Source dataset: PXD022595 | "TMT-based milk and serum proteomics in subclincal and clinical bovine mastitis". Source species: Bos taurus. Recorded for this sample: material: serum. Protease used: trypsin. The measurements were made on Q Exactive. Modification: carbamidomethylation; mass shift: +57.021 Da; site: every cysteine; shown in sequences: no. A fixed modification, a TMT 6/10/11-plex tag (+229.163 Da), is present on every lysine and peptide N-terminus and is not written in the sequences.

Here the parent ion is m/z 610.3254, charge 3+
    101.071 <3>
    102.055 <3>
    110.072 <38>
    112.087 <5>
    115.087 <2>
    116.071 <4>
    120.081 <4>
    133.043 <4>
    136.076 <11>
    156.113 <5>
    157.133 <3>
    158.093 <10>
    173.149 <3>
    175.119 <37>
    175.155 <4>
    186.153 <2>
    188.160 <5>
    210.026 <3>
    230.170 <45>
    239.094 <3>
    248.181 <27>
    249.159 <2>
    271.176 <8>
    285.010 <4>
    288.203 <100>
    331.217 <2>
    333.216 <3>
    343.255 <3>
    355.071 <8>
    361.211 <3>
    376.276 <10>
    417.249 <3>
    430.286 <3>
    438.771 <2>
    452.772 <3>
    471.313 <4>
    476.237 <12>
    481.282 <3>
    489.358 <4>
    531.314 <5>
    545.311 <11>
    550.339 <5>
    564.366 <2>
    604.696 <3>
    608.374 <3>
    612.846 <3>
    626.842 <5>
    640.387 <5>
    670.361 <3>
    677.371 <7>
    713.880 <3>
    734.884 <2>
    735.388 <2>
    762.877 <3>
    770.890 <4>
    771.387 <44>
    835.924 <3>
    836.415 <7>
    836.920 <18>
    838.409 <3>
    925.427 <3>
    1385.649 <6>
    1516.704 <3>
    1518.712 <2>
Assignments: 101.071: imm(Q); 112.087: imm(R-NH3); 136.076: imm(Y); 158.093: y1-NH3; 175.119: y1; 230.170: cleaved tag; 271.176: y2-NH3; 288.203: y2; 333.216: a1; 361.211: b1; 417.249: b3++; 452.772: b4++; 476.237: b2; 481.282: b5++; 545.311: b6++; 626.842: b7++; 670.361: b8++; 677.371: y10++; 713.880: b9++; 734.884: y11++; 735.388: y11++ M+1; 762.877: b10-NH3++; 771.387: b10++
What it could be:
- MDKAGQYSSDLR - 0.99
Modifications: only the fixed ones
Chemical formula: C72[13C]8H131N19[15N]2O25S
Calculated mass: 1827.9555 Da
Precursor error: -0.6 ppm
Explained intensity: 59%
Bonds covered: 11 of 11
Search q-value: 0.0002
Order taken from the database: none